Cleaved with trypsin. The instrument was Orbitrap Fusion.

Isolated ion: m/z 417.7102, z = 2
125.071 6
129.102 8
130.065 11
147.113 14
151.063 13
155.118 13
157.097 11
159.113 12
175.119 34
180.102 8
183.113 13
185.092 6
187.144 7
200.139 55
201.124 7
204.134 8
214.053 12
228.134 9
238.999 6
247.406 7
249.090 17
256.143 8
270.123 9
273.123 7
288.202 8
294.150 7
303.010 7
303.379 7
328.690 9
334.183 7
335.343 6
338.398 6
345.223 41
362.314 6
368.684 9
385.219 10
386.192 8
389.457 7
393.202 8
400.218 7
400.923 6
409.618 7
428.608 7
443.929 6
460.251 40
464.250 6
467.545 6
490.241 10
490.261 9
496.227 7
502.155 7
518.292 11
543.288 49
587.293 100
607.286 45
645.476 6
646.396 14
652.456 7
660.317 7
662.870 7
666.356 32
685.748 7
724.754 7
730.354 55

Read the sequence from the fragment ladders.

At charge 2+, a precursor m/z of 417.7102 gives a neutral mass of 833.406 Da.

y ladder as read from the C-terminus, with water plus a proton (19.018) as the base:
y1 175.119: +156.101 = R
y2 288.202: +113.083 = L/I
y3 345.223: +57.021 = G
y4 460.251: +115.028 = D
y5 607.286: +147.035 = M(+15.99)
MH+ minus the last y ion: 227.13 = a mass that would fit A + R, or L/I + N, or Q + V

So far the sequence reads {227.13}M[Oxidation]DGLR, with masses in place of the unread parts. Read L as L or I.

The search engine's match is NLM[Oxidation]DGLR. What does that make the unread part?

227.13: NL, 227.127 by calculation
Whole peptide: calculated 833.407 Da, measured 833.406.

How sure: 99%
Marked peaks: 200.139: a2, 543.288: y5-CH4SO, 607.286: y5, 345.223: y3, 460.251: y4, 175.119: y1, 228.134: b2, 288.202: y2